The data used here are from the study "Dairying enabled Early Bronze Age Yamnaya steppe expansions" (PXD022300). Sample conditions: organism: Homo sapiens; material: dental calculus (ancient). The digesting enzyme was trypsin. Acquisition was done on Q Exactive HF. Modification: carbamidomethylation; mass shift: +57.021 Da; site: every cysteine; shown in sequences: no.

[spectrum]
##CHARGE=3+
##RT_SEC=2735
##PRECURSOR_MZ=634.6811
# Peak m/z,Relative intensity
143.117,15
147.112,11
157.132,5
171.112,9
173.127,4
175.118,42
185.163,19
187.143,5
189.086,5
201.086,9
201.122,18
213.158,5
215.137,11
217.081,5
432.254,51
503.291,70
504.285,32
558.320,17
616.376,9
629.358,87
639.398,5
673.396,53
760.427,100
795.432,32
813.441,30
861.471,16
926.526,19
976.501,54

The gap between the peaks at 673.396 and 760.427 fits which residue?
Spacing 87.031 -> serine (S), residue mass 87.032.

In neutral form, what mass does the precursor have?
Using (m/z − 1.00728) × 3, the mass is 1901.021 Da.

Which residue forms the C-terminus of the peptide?
Arginine, written R.

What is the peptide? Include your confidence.
KGTSALAPSLDTSGLAGSIR
Conf.: 99%

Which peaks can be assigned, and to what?
175.118 → y1
432.254 → y4
503.291 → y5
616.376 → y6
673.396 → y7
760.427 → y8
861.471 → y9
976.501 → y10
558.320 → b6
629.358 → b7
813.441 → b9
926.526 → b10
795.432 → b9-H2O
143.117 → GL-CO internal
171.112 → GL internal
173.127 → SL-CO internal
189.086 → TS internal
201.122 → SL internal
217.081 → DT internal

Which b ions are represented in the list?
b6, b7, b9 and b10.

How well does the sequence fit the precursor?
The error is -0.2 ppm, given a calculated m/z of 634.6812.